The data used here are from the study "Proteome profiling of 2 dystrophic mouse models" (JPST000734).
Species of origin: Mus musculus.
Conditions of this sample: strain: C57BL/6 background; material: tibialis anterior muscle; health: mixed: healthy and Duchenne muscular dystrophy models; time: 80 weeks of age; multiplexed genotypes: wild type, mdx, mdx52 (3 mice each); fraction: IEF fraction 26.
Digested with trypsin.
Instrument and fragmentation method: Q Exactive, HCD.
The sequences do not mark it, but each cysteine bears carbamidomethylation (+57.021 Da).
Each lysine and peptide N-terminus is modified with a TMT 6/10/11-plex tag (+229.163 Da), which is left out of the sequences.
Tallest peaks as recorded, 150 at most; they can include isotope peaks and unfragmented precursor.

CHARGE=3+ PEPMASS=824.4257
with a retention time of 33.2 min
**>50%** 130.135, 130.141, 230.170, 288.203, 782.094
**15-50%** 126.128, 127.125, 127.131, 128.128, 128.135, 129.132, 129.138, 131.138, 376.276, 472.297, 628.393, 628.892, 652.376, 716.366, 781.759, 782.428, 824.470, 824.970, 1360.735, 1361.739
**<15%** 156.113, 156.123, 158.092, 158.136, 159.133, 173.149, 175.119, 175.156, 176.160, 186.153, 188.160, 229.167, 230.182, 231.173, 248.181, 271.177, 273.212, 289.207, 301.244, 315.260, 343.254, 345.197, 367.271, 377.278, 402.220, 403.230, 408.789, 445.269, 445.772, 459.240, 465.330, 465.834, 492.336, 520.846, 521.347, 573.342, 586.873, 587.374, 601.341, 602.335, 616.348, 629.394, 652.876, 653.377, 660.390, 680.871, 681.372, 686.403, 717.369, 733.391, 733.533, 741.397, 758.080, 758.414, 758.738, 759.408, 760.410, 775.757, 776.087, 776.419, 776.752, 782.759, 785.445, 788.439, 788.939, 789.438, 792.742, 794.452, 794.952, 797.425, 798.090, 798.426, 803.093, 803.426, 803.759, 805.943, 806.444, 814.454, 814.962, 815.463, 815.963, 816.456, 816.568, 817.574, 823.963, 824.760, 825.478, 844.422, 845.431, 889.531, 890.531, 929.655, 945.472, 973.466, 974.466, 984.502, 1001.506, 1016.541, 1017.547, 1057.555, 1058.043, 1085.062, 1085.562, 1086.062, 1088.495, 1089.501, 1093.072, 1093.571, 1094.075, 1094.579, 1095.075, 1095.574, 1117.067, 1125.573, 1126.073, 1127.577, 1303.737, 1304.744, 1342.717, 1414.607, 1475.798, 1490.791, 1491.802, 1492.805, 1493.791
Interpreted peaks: 126.128 -> reporter ion, 127.125 -> reporter ion, 127.131 -> reporter ion, 128.128 -> reporter ion, 128.135 -> reporter ion, 129.132 -> reporter ion, 129.138 -> reporter ion, 130.135 -> reporter ion, 130.141 -> reporter ion, 131.138 -> reporter ion, 230.170 -> cleaved tag, 231.173 -> cleaved tag isotope, 315.260 -> a1+, 343.254 -> b1+, 367.271 -> y2++, 376.276 -> y1+, 377.278 -> y1+ isotope, 472.297 -> b2+, 573.342 -> a3+, 601.341 -> b3+, 716.366 -> b4+, 717.369 -> b4+ isotope, 733.533 -> y2+, 741.397 -> y8-NH3++, 803.093 -> precursor-CH4SO+++, 803.426 -> precursor-CH4SO+++ isotope, 803.759 -> precursor-CH4SO+++ 2nd isotope, 816.568 -> y3-CH4SO+, 817.574 -> y3-CH4SO+ isotope, 844.422 -> b5+, 845.431 -> b5+ isotope, 929.655 -> y4-CH4SO+, 945.472 -> a6+, 973.466 -> b6+, 974.466 -> b6+ isotope, 1088.495 -> b7+, 1089.501 -> b7+ isotope
Matches:
#1 LEEDQEDM[Oxidation]NELM[Oxidation]KK [99%]
PTMs: oxidation on M8 and oxidation on M12 | Precursor mass error: +0.5 ppm | Intensity explained: 44% | Bond coverage: 9 of 13 | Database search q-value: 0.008 | Neutral mass: 2470.255 Da